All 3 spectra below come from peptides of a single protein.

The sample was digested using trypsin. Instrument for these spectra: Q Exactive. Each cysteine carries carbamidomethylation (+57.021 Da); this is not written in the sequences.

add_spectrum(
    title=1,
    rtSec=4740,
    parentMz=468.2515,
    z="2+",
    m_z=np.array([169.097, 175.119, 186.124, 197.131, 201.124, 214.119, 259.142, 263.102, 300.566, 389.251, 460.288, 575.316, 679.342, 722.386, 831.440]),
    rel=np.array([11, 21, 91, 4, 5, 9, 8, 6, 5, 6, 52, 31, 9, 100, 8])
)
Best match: NVFDALTR
Probability: 99%
Fragment assignments: y(1) 175.119, y(3) 389.251, y(4) 460.288, y(5) 575.316, y(6) 722.386, b(2) 214.119, y(2)-NH3 259.142, a(2) 186.124, FD internal 263.102

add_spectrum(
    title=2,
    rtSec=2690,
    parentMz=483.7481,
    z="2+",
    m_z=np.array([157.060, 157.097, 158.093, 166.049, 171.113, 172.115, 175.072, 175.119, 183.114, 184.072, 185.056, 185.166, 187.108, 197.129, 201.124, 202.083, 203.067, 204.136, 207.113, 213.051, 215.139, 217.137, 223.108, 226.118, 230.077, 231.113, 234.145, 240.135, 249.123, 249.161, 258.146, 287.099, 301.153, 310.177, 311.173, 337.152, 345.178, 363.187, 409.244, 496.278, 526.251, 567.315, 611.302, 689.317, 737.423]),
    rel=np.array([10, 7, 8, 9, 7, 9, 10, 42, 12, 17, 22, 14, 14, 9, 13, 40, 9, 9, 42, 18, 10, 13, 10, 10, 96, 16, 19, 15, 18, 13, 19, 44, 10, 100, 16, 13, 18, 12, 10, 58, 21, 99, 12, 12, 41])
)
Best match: NDGIASVYK
Probability: 99%
Fragment assignments: y(2) 310.177, y(3) 409.244, y(4) 496.278, y(5) 567.315, y(7) 737.423, b(2) 230.077, b(3) 287.099, b(2)-NH3 213.051, a(2) 202.083, GI internal 171.113, SV internal 187.108, ASV-H2O internal 240.135, ASV internal 258.146

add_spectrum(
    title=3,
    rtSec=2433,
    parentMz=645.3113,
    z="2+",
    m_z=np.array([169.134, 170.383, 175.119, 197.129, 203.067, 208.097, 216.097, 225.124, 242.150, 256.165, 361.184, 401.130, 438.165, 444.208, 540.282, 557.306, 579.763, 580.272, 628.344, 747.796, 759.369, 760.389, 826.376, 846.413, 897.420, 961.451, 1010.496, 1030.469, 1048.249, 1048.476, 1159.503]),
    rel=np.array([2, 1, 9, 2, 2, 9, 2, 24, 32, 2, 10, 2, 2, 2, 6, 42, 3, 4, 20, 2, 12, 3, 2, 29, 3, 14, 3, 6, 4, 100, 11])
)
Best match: LQSDSMAPVGER
Probability: 99%
Fragment assignments: y(1) 175.119, y(3) 361.184, y(5) 557.306, y(6) 628.344, y(8) 846.413, y(9) 961.451, y(10) 1048.476, b(2) 242.150, b(4) 444.208, y(5)-NH3 540.282, y(10)-H2O 1030.469, y(11)-NH3 1159.503, y(11)-H2O++ 579.763, b(2)-NH3 225.124, PV-CO internal 169.134, PV internal 197.129, SD internal 203.067, QS internal 216.097

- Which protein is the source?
  Oxoglutarate/malate translocator (THAPSDRAFT_26366, B8C9Q9, Thalassiosira pseudonana).

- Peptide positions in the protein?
  NDGIASVYK (63-71), LQSDSMAPVGER (137-148), NVFDALTR (153-160).

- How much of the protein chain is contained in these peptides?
  Residues covered: 29; residues in the protein: 311; coverage: 9%.